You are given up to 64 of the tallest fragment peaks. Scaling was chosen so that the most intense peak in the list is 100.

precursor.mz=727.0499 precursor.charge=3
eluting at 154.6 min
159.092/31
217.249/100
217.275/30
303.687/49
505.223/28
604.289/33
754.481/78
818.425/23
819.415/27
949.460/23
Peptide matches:
1. KTIVQAIFEEAMTLVDENK (prob. 90%)
Calculated monoisotopic mass: 2178.1242 Da
Precursor error: +1.7 ppm
Explained intensity: 44%
Cleavages seen: 5 of 18
Protein: Single-stranded-DNA-specific exonuclease RecJ (recJ, A0AAX1K3K9)
Location: 324-342
Organism: Streptococcus mutans
Fragment matches:
159.092/31 "unassigned"
217.249/100 "unassigned"
217.275/30 "unassigned"
303.687/49 "unassigned"
505.223/28 "y4+"
604.289/33 "y5+"
754.481/78 "b7+"
818.425/23 "y7+"
819.415/27 "unassigned"
949.460/23 "y8+"

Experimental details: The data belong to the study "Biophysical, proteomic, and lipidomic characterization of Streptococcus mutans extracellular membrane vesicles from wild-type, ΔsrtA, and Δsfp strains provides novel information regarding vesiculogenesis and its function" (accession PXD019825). The biological material was derived from Streptococcus mutans serotype C. Sample conditions: material: cytoplasmic membrane; medium: Terleckyj defined medium; genotype: wild type. Enzymatic digestion was performed using trypsin. The instrument was Q Exactive HF.